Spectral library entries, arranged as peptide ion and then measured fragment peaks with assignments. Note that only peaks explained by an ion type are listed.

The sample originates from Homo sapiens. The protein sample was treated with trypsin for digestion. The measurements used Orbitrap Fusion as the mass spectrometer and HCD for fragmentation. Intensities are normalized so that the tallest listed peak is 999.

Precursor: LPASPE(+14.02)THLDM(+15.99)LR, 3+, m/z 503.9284
110.071 84 imm(H)
141.102 292 internal-PA-CO
169.097 300 internal-PA
175.119 106 y1
183.149 150 a2
211.144 101 b2
213.123 66 internal-PE(+14.02)-CO
241.118 122 internal-PE(+14.02)
256.129 192 internal-PAS
342.166 86 internal-PE(+14.02)T
368.709 59 y6-CH4SO 2+
371.239 56 y3-CH4SO
400.708 98 y6 2+
435.238 94 y3
451.230 119 y7 2+
466.234 759 y12 3+
486.267 118 y4-CH4SO
513.755 42 y8-H2O 2+
522.760 60 y8 2+
539.288 307 y9-CH4SO 2+
550.265 210 y4
562.281 120 y9-H2O 2+
571.287 999 y9 2+
597.288 43 internal-PASPE(+14.02)T
599.351 186 y5-CH4SO
605.797 147 y10-H2O 2+
609.319 51 b6
614.802 773 y10 2+
618.319 149 y11-CH4SO 2+
641.317 154 y11-H2O 2+
650.321 493 y11 2+
663.349 320 y5
666.847 86 y12-CH4SO 2+
698.847 281 y12 2+
736.411 186 y6-CH4SO
800.408 323 y6
837.456 159 y7-CH4SO
901.456 274 y7
980.511 55 y8-CH4SO
1044.516 132 y8
1077.567 115 y9-CH4SO
1141.562 141 y9
Conf.: very likely

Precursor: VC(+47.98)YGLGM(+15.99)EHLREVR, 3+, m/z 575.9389
136.076 516 imm(Y)
143.118 126 internal-GL-CO
171.112 25 internal-GL
175.119 116 y1
193.097 33 internal-YG-CO
221.091 99 internal-YG
251.069 57 b2
274.187 241 y2
372.084 84 internal-C(+47.98)YG
405.240 121 y6 2+
414.133 24 b3
438.230 120 y11 3+
469.763 86 y7 2+
471.154 98 b4
492.584 105 y12 3+
492.919 119 y12 3+ iso1
511.279 61 y8-CH4SO 2+
539.790 783 y9-CH4SO 2+
543.279 84 y8 2+
563.278 82 y9-NH3 2+
571.789 999 y9 2+
596.332 216 y10-CH4SO 2+
624.843 762 y11-CH4SO 2+
628.331 298 y10 2+
647.836 22 y11-H2O 2+
648.331 78 y11-NH3 2+
656.842 959 y11 2+
706.374 236 y12-CH4SO 2+
729.863 52 y12-NH3 2+
738.373 206 y12 2+
738.875 236 y12 2+ iso1
781.868 46 y13-CH4SO 2+
813.876 80 y13 2+
Conf.: very likely

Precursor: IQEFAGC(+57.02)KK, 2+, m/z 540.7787
129.102 101 y1-H2O
130.086 25 y1-NH3
225.122 100 b2-NH3
230.113 33 internal-QE-CO
242.149 329 b2
258.109 43 internal-QE
275.207 35 y2
289.094 27 internal-AGC(+57.02)
371.191 41 b3
405.177 29 internal-QEF
475.230 254 y4-NH3
475.725 330 y8-NH3 2+
484.235 34 y8 2+
484.737 36 y8 2+ iso1
492.261 147 y4
563.295 157 y5
710.365 335 y6
821.396 187 y7-H2O
839.407 999 y7
949.451 28 y8-H2O
950.437 191 y8-NH3
967.467 169 y8
Conf.: near certain